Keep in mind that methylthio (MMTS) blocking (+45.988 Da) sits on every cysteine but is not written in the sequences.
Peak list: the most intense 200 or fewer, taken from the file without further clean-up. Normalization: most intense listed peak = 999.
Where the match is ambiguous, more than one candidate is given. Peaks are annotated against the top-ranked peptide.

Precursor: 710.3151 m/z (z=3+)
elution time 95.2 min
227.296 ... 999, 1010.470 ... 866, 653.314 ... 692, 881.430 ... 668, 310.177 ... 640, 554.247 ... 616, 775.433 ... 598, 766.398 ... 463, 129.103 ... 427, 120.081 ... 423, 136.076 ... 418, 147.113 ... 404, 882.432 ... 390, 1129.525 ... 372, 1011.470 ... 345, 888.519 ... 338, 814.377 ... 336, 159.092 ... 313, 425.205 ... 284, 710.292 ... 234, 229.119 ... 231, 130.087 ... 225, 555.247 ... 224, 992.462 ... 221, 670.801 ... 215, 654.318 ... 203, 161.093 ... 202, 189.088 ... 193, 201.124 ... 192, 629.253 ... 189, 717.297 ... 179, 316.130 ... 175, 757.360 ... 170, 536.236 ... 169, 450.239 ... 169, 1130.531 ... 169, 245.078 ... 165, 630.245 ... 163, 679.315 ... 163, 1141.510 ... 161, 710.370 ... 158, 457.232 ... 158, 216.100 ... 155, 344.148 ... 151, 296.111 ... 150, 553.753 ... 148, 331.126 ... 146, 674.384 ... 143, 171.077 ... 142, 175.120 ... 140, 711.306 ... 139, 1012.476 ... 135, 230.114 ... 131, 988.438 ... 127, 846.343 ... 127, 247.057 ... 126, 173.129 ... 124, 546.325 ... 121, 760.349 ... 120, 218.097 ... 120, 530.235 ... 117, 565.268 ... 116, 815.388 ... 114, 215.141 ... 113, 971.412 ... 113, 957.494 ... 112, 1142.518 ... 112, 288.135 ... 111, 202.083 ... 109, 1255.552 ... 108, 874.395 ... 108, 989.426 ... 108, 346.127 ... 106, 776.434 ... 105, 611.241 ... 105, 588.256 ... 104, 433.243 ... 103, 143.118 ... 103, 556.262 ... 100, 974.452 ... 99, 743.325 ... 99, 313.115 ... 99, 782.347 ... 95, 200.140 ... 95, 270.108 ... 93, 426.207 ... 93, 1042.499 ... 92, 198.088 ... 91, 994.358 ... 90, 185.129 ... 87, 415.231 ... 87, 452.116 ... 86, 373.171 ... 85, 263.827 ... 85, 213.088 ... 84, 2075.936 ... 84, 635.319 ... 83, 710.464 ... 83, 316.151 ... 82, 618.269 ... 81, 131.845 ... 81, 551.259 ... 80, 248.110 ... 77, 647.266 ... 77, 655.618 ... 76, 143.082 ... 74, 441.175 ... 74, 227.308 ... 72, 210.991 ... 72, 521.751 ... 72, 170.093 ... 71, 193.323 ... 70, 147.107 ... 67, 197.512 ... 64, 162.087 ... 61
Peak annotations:
m/z 147.113: y1
m/z 310.177: y2
m/z 425.205: y3
m/z 554.247: y4
m/z 653.314: y5
m/z 766.398: y6
m/z 881.430: y7
m/z 1010.470: y8
m/z 1141.510: y9
m/z 1255.552: y10
m/z 189.088: b2
m/z 647.266: b6
m/z 760.349: b7
m/z 874.395: b8
m/z 988.438: b9
m/z 129.103: y1-H2O
m/z 130.087: y1-NH3
m/z 536.236: y4-H2O
m/z 992.462: y8-H2O
m/z 171.077: b2-H2O
m/z 629.253: b6-H2O
m/z 630.245: b6-NH3
m/z 743.325: b7-NH3
m/z 971.412: b9-NH3
m/z 161.093: a2
m/z 313.115: internal-NSE-H2O
m/z 331.126: internal-NSE
m/z 344.148: internal-VED
m/z 457.232: internal-Q[+0.9840]DLV
m/z 136.076: immonium Y
m/z 426.207: y3 isotope
m/z 555.247: y4 isotope
m/z 654.318: y5 isotope
m/z 882.432: y7 isotope
m/z 1011.470: y8 isotope
m/z 1012.476: y8 2nd isotope
m/z 1142.518: y9 isotope
Top candidate: TSQNSELNNMQ[+0.9840]DLVEDYK - secure
Formula: C87H137N23O37S; Monoisotopic mass: 2127.9266 Da; Matched intensity: 47%; Precursor neutral mass: 2127.923 Da

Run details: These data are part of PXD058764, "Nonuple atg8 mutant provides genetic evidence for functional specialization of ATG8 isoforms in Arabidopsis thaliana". Species: Arabidopsis thaliana. Protease used: trypsin. Instrument and fragmentation method: Orbitrap Exploris 480, HCD.